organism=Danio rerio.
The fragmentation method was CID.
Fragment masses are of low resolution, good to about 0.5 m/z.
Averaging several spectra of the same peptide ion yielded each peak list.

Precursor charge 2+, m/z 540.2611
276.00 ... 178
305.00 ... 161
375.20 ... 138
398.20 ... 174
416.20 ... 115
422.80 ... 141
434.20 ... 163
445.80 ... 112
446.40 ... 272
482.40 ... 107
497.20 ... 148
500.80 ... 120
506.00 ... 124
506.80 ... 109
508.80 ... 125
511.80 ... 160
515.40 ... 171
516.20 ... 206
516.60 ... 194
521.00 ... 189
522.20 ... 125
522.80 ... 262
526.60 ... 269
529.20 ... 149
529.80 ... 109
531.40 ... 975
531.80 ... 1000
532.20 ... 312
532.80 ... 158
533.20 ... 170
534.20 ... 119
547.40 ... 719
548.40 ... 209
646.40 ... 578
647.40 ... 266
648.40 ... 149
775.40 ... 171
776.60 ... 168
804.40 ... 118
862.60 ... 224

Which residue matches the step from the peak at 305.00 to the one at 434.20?
It works out to 129.20, which fits glutamate (E) (residue mass 129.04).

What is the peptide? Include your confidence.
1) C[+57.0215]GSEVTAVTR, probability 0.99

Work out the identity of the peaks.
276.00 is y2; 375.20 is y3; 446.40 is y4; 547.40 is y5; 646.40 is y6; 775.40 is y7; 862.60 is y8; 305.00 is b3; 434.20 is b4; 804.40 is b8; 416.20 is b4-H2O; 531.40 is prec-H2O²⁺; 548.40 is y5 iso1; 647.40 is y6 iso1

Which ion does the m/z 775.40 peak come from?
You are looking at y7 at m/z 775.40, which corresponds to the last 7 residues (EVTAVTR), charge 1+.

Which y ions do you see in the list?
y2, y3, y4, y5, y6, y7 and y8.

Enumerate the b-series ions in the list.
b3, b4 and b8.